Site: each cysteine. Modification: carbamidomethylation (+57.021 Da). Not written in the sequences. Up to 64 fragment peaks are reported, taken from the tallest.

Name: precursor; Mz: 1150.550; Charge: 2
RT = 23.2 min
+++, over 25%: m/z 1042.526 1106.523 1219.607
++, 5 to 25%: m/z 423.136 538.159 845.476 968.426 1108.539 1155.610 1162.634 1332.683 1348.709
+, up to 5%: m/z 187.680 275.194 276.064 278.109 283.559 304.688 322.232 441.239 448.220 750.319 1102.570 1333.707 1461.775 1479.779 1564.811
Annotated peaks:
- internal CD, 276.06
- internal CDF, 423.14
- y4, 448.22
- internal CDFD, 538.16
- b6, 750.32
- b8, 968.43
- y10-CH4SO, 1042.53
- y10, 1106.52
- y11-CH4SO, 1155.61
- y11, 1219.61
- y12, 1332.68
- y13-H2O, 1461.78
- y13, 1479.78
Plausible peptides:
1) VLCDFDAFLLPETLMSGM(ox)PK (confidence 0.80)
2) VLCDFDAFLLPETLM(ox)SGMPK (confidence 0.10)
Too few site-determining ions to place the modification firmly.

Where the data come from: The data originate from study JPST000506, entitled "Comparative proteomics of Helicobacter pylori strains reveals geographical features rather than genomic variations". The enzyme used for digestion was trypsin.